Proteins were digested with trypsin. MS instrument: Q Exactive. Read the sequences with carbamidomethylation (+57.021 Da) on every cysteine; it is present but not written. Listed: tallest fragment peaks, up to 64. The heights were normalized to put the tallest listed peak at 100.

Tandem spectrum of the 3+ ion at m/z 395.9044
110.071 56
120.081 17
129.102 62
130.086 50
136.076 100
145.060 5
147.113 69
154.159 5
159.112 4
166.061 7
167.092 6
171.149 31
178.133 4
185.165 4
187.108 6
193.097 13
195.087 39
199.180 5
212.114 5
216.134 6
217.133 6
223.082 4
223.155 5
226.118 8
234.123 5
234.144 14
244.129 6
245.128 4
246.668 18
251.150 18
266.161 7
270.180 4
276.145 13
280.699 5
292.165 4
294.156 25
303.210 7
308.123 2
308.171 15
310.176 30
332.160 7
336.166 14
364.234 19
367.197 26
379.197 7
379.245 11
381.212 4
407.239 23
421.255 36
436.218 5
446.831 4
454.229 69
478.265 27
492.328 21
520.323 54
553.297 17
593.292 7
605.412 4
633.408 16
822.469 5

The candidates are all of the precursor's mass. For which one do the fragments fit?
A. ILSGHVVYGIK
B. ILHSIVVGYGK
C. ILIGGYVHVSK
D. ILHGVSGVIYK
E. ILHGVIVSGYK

E, i.e. ILHGVIVSGYK. Matched fragment ions of the b and y series: 2 for A, 4 for B, 2 for C, 6 for D and 10 for E.

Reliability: 98%
Annotation:
110.071,imm. H
129.102,y1-H2O
130.086,y1-NH3
136.076,imm. Y
145.060,internal-SG
147.113,y1
159.112,internal-VS-CO
167.092,internal-HG-CO
187.108,internal-VS
195.087,internal-HG
199.180,a2
223.155,internal-LH-CO
226.118,internal-VSG-H2O
244.129,internal-VSG
251.150,internal-LH
270.180,internal-GVI
292.165,y2-H2O
294.156,internal-HGV
308.123,internal-SGY
308.171,internal-LHG
310.176,y2
364.234,b3
367.197,y3
407.239,internal-LHGV
421.255,b4
436.218,y4-H2O
454.229,y4
492.328,a5
520.323,b5
553.297,y5
605.412,a6
633.408,b6
822.469,y8